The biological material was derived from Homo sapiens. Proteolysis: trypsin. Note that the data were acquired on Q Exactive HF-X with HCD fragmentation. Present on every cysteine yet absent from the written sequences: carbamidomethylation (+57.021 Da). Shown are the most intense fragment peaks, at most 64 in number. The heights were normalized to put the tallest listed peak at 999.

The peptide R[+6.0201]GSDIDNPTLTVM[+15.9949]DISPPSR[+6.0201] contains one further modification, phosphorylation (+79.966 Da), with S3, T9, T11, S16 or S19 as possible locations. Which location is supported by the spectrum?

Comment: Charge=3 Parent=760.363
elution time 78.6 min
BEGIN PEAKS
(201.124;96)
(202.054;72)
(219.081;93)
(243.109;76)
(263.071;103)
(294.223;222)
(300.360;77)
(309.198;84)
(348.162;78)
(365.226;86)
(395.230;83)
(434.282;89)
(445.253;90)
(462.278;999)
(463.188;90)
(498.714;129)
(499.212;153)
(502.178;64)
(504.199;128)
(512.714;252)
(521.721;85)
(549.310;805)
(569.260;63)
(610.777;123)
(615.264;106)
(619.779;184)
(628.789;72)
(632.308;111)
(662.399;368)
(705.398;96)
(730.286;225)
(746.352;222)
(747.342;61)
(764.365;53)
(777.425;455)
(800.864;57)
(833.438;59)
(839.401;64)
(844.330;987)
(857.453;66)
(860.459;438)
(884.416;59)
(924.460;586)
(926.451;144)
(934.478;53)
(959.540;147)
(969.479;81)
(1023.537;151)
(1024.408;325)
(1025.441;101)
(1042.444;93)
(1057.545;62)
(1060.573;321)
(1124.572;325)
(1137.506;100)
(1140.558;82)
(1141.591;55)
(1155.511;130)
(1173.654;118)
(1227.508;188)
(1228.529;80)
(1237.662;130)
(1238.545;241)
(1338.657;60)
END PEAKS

It is on S3, making the peptide R[+6.0201]GS[+79.9663]DIDNPTLTVM[+15.9949]DISPPSR[+6.0201]. b5 at 615.264, b6 at 730.286 and b7 at 844.330 will fit S3 but will not fit T9. Putting the modification on S3 matches b6 at 730.286, b7 at 844.330 and y10 at 1124.572; putting it on T11 does not. The modification must be on S3, not on S16, to fit y5 at 549.310, b7 at 844.330 and y8 at 924.460.

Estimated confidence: 0.99
Peaks accounted for:
201.124,int(TV)
263.071,int(M[+15.9949]D)
348.162,int(TVM[+15.9949])
365.226,y3
395.230,int(ISPP)
445.253,y4-NH3
462.278,y4
463.188,int(TVM[+15.9949]D)
502.178,b4
512.714,b9-H2O^2
521.721,b9^2
549.310,y5
569.260,b10-H2O^2
615.264,b5
619.779,b11-H2O^2
628.789,b11^2
632.308,b6-H3PO4
662.399,y6
730.286,b6
746.352,b7-H3PO4
777.425,y7
844.330,b7
860.459,y8-CH4SO
924.460,y8
1023.537,y9
1024.408,b9-H2O
1042.444,b9
1057.545,b10-H3PO4
1060.573,y10-CH4SO
1124.572,y10
1137.506,b10-H2O
1155.511,b10
1237.662,y11
1238.545,b11-H2O